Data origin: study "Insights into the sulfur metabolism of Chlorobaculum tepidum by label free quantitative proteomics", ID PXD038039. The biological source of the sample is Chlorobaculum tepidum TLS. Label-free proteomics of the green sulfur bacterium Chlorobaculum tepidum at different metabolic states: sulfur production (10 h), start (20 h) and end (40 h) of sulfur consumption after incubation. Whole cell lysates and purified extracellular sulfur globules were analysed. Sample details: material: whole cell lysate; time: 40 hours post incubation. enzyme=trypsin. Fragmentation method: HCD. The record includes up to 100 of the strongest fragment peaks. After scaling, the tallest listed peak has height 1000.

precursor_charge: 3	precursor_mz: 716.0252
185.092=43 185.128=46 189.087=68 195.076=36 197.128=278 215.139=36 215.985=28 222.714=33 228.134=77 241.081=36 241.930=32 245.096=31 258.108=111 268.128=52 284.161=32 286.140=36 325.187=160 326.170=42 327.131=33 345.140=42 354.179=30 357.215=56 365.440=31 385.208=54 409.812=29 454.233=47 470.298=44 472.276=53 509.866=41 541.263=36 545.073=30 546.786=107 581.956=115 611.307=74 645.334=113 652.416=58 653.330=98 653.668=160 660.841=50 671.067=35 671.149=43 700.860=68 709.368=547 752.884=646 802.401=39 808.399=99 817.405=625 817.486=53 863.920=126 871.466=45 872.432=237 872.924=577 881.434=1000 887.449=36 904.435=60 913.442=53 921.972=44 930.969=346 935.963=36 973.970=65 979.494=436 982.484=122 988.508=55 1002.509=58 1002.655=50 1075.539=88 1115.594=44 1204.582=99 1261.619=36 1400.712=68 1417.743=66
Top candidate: TSPVQESPVESTEETRLTR
Posterior probability: 0.99
Formula: C88H148N26O36
Theoretical neutral mass: 2145.0550 Da
Error: -0.6 ppm
Matched intensity: 78%
Protein match: DnaK suppressor protein, putative (CT0312, Q8KFL4)
Protein positions: 8-26
Observed mass: 2145.054 Da
Annotation:
m/z 185.092: int SP
m/z 189.087: b2
m/z 197.128: int PV
m/z 215.139: int LT
m/z 228.134: int VQ
m/z 258.108: int QE
m/z 268.128: b3-H2O
m/z 284.161: int SPV
m/z 286.140: b3
m/z 325.187: int PVQ
m/z 326.170: int PVE
m/z 327.131: int QES-H2O
m/z 345.140: int QES
m/z 357.215: a4
m/z 385.208: b4
m/z 454.233: int PVQE
m/z 541.263: int PVQES
m/z 546.786: y9++
m/z 611.307: y10++
m/z 653.330: y17+++
m/z 653.668: y17+++ iso1
m/z 660.841: y11++
m/z 700.860: y12-NH3++
m/z 709.368: y12++
m/z 752.884: y13++
m/z 817.405: y14++
m/z 872.432: y15-H2O++
m/z 872.924: y15-NH3++
m/z 881.434: y15++
m/z 921.972: y16-H2O++
m/z 930.969: y16++
m/z 935.963: b17++
m/z 979.494: y17++
m/z 988.508: y8-NH3
m/z 1075.539: y9-NH3
m/z 1204.582: y10-NH3
m/z 1400.712: y12-NH3